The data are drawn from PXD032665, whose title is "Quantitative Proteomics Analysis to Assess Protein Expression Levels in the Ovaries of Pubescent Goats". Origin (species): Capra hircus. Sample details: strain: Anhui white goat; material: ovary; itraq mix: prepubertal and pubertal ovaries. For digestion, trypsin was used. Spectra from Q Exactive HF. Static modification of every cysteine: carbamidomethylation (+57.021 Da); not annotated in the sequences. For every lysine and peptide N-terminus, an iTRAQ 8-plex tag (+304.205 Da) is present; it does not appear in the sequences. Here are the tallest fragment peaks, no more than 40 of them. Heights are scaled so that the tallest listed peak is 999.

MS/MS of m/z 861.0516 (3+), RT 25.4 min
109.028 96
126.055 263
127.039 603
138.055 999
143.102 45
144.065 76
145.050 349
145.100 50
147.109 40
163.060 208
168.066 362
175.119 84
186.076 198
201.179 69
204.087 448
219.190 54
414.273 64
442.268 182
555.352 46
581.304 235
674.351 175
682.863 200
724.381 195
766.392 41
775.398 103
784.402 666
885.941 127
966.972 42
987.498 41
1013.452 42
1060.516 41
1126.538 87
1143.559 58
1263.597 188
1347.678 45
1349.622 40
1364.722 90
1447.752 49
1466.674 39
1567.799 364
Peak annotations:
- y1, 175.119
- y5, 581.304
- b1, 442.268
- b2, 555.352
- a1, 414.273
- oxonium HexNAc fragment, 138.055
- oxonium HexNAc fragment, 144.065
- oxonium HexNAc-2H2O, 168.066
- oxonium HexNAc-H2O, 186.076
- oxonium HexNAc, 204.087
- Y0++, 682.863
- Y1++, 784.402
- Y2++, 885.941
- Y3++, 966.972
- Y0, 1364.722
- Y1, 1567.799
Likeliest peptide: HLN(HexNAc2Hex5)DTFSAR (prob. 0.90)
Modifications: an N-glycan of composition HexNAc2Hex5 on N3 | Theoretical neutral mass: 2580.1380 Da | Error: -1.9 ppm | Intensity explained: 59% | Cleavages seen: 4 of 8